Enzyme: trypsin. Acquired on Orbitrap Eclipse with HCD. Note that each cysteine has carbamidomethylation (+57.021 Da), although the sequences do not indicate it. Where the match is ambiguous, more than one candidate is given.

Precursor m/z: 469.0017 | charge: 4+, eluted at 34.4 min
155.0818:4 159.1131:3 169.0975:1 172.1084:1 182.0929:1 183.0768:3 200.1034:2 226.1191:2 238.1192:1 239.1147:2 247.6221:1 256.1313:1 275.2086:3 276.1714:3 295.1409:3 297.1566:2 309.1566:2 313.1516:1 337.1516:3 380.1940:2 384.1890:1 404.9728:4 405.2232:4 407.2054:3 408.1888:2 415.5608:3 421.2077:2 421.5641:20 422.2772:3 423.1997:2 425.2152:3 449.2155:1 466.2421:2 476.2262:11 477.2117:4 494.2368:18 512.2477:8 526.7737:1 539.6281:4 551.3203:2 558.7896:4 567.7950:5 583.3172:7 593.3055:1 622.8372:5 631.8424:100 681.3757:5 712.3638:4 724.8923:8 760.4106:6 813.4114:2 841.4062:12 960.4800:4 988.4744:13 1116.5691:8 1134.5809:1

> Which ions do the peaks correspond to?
[(275.2086, "y2 +KK"), (422.2772, "y3 +F"), (551.3203, "y4 +E"), (526.7737, "y8(2+)"), (583.3172, "y9(2+) +L"), (631.8424, "y10(2+) +P"), (421.5641, "y10(3+)"), (681.3757, "y11(2+) +V"), (724.8923, "y12(2+) +S"), (760.4106, "y13(2+) +A"), (539.6281, "y14(3+) +P"), (404.9728, "y14(4+)"), (200.1034, "b2 +QA"), (425.2152, "b5 +GPA"), (512.2477, "b6 +S"), (622.8372, "y10-H2O(2+)"), (182.0929, "b2-H2O"), (183.0768, "b2-NH3"), (239.1147, "b3-H2O"), (337.1516, "b4-NH3"), (407.2054, "b5-H2O"), (408.1888, "b5-NH3"), (494.2368, "b6-H2O"), (593.3055, "b7-H2O"), (172.1084, "a2"), (155.0818, "internal GP"), (169.0975, "internal PA"), (226.1191, "internal AGP"), (238.1192, "internal PAS-H2O"), (256.1313, "internal PAS"), (276.1714, "internal FK"), (297.1566, "internal AGPA"), (313.1516, "internal GPAS"), (712.3638, "internal PLRSEE"), (405.2232, "y14(4+) isotope")]

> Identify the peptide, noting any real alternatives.
QAGPASVPLRSEEEFKK (0.99)